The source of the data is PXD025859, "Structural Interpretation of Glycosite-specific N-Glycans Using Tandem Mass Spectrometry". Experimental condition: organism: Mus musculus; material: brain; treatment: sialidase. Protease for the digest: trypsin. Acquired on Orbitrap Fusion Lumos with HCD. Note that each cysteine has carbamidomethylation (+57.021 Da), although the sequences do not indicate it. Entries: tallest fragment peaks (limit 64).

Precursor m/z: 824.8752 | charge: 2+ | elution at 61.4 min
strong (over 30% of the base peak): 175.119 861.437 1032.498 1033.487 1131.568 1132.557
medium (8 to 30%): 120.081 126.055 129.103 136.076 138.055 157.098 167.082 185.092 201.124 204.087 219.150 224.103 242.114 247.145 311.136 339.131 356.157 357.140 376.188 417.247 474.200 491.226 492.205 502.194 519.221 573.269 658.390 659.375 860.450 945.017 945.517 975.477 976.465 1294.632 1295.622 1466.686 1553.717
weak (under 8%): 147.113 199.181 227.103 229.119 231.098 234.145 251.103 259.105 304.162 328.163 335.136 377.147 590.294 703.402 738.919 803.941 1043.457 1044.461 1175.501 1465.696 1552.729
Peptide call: FVEVMTEYN[Deamidated]ATQ[Deamidated]SK (confidence 0.50) / something else (confidence 0.50)
Neutral mass: 1647.736 Da
Explained peaks:
147.11  y1
234.15  y2
1043.46  y9
247.15  b2
376.19  b3
129.10  y1-H2O
219.15  a2
120.08  imm(F)
136.08  imm(Y)
1044.46  y9 isotope